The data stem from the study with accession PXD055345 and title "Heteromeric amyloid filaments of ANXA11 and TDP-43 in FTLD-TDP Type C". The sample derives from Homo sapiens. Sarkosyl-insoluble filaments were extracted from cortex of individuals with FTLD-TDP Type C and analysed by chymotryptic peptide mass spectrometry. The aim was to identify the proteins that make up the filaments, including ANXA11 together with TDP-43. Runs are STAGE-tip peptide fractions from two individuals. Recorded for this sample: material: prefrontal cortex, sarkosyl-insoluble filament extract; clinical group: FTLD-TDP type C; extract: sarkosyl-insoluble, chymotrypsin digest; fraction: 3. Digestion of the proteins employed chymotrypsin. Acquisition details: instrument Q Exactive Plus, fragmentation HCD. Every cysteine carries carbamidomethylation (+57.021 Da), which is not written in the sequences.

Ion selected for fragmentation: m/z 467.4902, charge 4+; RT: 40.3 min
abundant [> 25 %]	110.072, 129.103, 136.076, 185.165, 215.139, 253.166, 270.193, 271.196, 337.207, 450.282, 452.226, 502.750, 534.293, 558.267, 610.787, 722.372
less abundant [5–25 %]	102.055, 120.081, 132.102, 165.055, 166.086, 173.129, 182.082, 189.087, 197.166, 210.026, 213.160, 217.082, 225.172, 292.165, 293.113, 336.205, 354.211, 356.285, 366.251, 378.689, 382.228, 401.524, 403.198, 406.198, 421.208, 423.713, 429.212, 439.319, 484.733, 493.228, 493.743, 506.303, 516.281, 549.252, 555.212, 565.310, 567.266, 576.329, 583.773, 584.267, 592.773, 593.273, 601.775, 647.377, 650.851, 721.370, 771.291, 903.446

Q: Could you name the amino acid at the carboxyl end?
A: It is phenylalanine (F).

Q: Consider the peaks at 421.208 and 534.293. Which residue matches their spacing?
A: A difference of 113.085 is observed; it matches leucine or isoleucine (L/I), residue mass 113.084.

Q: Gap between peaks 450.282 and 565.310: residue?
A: Peak-to-peak difference 115.028; matches aspartate (D), residue mass 115.027.

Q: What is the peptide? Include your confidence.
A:
- KYELISETGGSHDKRF [almost certain]

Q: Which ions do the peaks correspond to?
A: {"102.055": "imm. E", "110.072": "imm. H", "120.081": "imm. F", "136.076": "imm. Y", "166.086": "y1", "189.087": "internal SE-CO", "217.082": "internal SE", "292.165": "b2", "293.113": "internal YE", "403.198": "b3-H2O", "406.198": "internal YEL", "421.208": "b3", "423.713": "y7^2+", "450.282": "y3", "452.226": "y8^2+", "493.743": "y9-H2O^2+", "502.750": "y9^2+", "516.281": "b4-H2O", "534.293": "b4", "558.267": "y10-H2O^2+", "565.310": "y4", "567.266": "y10^2+", "610.787": "y11^2+", "647.377": "b5", "903.446": "y8"}

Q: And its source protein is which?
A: Spermatid perinuclear RNA-binding protein (STRBP, Q96SI9), residues 526 to 541 (shared; other genes: 1).

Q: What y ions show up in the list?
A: y1, y3, y4, y7, y8, y9, y10 and y11.

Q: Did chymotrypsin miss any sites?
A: missed=2; after Y2 and L4.